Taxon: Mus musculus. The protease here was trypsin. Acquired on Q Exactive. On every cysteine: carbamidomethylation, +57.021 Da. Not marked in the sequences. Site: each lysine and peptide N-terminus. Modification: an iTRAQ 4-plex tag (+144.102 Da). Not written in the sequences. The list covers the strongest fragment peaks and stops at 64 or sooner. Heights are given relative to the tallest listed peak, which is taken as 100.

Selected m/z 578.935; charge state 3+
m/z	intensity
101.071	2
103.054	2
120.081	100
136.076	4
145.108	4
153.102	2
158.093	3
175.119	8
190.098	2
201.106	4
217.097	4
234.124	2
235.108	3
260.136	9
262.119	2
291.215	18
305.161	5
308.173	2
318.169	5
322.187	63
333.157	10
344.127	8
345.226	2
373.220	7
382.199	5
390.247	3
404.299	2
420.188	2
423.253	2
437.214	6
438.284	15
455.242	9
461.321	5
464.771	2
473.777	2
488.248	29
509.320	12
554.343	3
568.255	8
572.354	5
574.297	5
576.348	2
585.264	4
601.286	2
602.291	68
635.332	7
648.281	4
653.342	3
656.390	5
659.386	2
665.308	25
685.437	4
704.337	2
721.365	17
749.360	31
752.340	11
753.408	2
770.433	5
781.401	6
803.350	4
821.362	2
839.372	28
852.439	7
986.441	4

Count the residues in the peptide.
It contains 13 residues.

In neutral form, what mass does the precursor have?
Result 1733.783 Da; calc: (m/z − 1.00728) × 3.

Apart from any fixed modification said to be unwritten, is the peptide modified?
No, none to report.

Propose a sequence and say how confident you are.
DLDNFFSSPMDFR, firm

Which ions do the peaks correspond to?
Imm-F (120.08), tag ion (145.11), y1-NH3 (158.09), y1 (175.12), int(FS-H2O) (217.10), int(NF-CO) (234.12), int(FS) (235.11), b1 (260.14), int(NF) (262.12), y2-NH3 (305.16), y2 (322.19), y5++ (333.16), int(PMD) (344.13), a2 (345.23), b2 (373.22), y7++ (420.19), y3 (437.21), b3 (488.25), y4 (568.26), a4 (574.30), b4-NH3 (585.26), b4 (602.29), y5-NH3 (648.28), y5 (665.31), a5 (721.37), b5 (749.36), y6 (752.34), y7-H2O (821.36), y7 (839.37), y8 (986.44)

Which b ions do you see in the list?
b1, b2, b3, b4 and b5.

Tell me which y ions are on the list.
y1, y2, y3, y4, y5, y6, y7 and y8.

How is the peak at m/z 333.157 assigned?
That peak, m/z 333.157, is y5++: the last 5 residues (PMDFR), charge 2+.